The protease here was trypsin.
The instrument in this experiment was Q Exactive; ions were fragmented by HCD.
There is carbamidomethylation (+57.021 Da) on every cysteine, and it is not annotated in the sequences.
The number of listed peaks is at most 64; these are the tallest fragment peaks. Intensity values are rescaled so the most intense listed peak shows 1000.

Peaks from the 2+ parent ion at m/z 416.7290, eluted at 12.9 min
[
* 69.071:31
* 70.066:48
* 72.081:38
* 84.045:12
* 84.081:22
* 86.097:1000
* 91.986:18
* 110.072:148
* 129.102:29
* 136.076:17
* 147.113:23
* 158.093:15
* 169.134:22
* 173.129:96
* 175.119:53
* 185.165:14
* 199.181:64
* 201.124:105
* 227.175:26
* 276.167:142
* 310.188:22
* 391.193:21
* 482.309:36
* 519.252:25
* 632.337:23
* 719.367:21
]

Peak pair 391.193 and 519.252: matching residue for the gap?
That is a gap of 128.059, so it matches glutamine (Q) (residue mass 128.059).

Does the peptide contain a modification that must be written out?
The answer is no.

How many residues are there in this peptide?
A total of 7 residues.

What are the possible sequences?
ISIQDTR, probability 0.99

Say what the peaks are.
- 86.097: immonium L/I
- 276.167: y2
- 201.124: b2
- 173.129: a2
- 175.119: y1
- 519.252: y4
- 632.337: y5
- 719.367: y6
- 391.193: y3
- 158.093: y1-NH3
- 84.045: immonium Q-NH3